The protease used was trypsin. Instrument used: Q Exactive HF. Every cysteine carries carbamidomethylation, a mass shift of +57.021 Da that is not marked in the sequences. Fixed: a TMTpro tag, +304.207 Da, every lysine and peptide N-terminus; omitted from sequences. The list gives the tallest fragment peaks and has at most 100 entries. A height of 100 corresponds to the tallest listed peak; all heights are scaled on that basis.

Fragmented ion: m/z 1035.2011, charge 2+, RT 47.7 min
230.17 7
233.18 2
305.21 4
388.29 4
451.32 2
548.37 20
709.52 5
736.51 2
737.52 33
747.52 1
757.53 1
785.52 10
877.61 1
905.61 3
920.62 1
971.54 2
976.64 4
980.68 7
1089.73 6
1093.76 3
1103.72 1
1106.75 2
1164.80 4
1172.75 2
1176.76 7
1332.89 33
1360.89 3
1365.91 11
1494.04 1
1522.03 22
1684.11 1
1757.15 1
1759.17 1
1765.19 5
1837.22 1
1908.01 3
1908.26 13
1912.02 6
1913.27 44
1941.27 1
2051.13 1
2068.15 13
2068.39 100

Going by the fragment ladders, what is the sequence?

With m/z 1035.2011 and charge 2+, the precursor has a neutral mass of 2068.388 Da.

y series, read from the C-terminus, starting from water plus a proton (19.018):
y1 451.32: +432.30 = K(+304.21)
y2 548.37: +97.05 = P
y3 980.68: +432.31 = K(+304.21)
y4 1093.76: +113.08 = L/I
y5 1164.80: +71.04 = A
y7 1332.89: +168.09 = possibly A + P (order not shown)
From the final y ion to the full peptide (MH+): 736.50 = K(+304.21) with the terminal +304.21

From the N-terminus, the b series, with one proton (1.007) as its origin:
b1 737.52: +736.51 = K(+304.21) with the terminal +304.21
b3 905.61: +168.09 = possibly A + P (order not shown)
b4 976.64: +71.03 = A
b5 1089.73: +113.09 = L/I
b6 1522.03: +432.30 = K(+304.21)
The whole peptide (MH+ - H2O) lies 529.35 above the last b ion, matching possibly K(+304.21) + P (order not shown)

Partial sequence: K[168.09]ALKPK. Mass does not tell L from I, so L stands for either.

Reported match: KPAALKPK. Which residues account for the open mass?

- PA: calculated 168.090, observed 168.09
Total: 2068.388 Da calculated, 2068.388 Da from the precursor.

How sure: 0.99
Marked peaks:
305.21  cleaved tag
451.32  y1
548.37  y2
709.52  a1
737.52  b1
785.52  int(PAALK)
877.61  a3
905.61  b3
976.64  b4
980.68  y3
1089.73  b5
1093.76  y4
1164.80  y5
1332.89  y7
1494.04  a6
1522.03  b6